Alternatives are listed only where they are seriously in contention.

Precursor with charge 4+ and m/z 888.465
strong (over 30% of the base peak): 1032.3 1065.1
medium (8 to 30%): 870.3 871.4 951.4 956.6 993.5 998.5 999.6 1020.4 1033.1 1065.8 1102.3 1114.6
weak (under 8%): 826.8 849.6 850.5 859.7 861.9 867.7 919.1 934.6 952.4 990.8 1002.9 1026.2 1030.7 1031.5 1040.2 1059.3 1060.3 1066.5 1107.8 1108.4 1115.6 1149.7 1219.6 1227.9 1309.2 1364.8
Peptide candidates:
1. DNQVVQLHPSTVLDHKPEWVLYNEFVLTTK via the M+1 peak | moderate, 70%
2. DNQVVQLHPSTVLDHKPEWVLYN[+0.9840]EFVLTTK | very low, 10%
The 1 Da shift has two readings: isotope or deamidation.
Peak identities, assuming the first: y14 2+ at 870.3, y8 at 951.4, y8 isotope at 952.4, y24 3+ at 956.6, y26 3+ at 1032.3, y27 3+ at 1065.1, y9 at 1114.6, y9 isotope at 1115.6, b11 at 1219.6

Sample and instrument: organism=Homo sapiens. Digestion: trypsin. The peptide ions were fragmented by CID; the mass spectrometer was LTQ Orbitrap Velos. Fragment tolerance: 0.5 m/z.